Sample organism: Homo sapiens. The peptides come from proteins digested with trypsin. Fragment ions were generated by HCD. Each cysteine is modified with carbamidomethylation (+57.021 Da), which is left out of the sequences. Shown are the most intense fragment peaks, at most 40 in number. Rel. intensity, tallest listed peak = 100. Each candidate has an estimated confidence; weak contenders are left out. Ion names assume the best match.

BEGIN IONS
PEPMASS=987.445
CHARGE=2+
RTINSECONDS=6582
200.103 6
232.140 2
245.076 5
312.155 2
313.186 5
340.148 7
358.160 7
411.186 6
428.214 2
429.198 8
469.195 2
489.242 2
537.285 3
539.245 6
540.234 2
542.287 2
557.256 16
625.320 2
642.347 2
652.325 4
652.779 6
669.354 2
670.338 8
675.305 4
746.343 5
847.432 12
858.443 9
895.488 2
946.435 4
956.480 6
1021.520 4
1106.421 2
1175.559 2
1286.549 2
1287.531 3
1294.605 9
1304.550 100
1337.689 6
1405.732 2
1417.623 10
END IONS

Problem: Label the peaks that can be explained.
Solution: 232.140 [y2 +GR], 489.242 [y4 +QE], 675.305 [y6 +GE], 746.343 [y7 +A], 1304.550 [y12], 652.779 [y12++], 1417.623 [y13 +I], 245.076 [b2 +ED], 358.160 [b3 +I], 429.198 [b4 +A], 557.256 [b5 +Q], 670.338 [b6 +I], 1286.549 [y12-H2O], 1287.531 [y12-NH3], 340.148 [b3-H2O], 411.186 [b4-H2O], 539.245 [b5-H2O], 540.234 [b5-NH3], 652.325 [b6-H2O], 642.347 [a6], 200.103 [int(AQ)], 313.186 [int(IAQ)], 428.214 [int(DIAQ)]

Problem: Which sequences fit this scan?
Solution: EDIAQIPTCAEAGEQEGR (0.99)

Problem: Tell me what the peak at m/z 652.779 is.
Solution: The peak at m/z 652.779 is the ion y12++, which here means the last 12 residues (PTCAEAGEQEGR), charge 2+.

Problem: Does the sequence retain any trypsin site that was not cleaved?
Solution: No site was missed.

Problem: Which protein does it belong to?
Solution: Zinc finger protein with KRAB and SCAN domains 3 (ZKSCAN3, Q9BRR0), residues 283 to 300.

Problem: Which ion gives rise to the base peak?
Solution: m/z 1304.550 is y12: the last 12 residues (PTCAEAGEQEGR), charge 1+.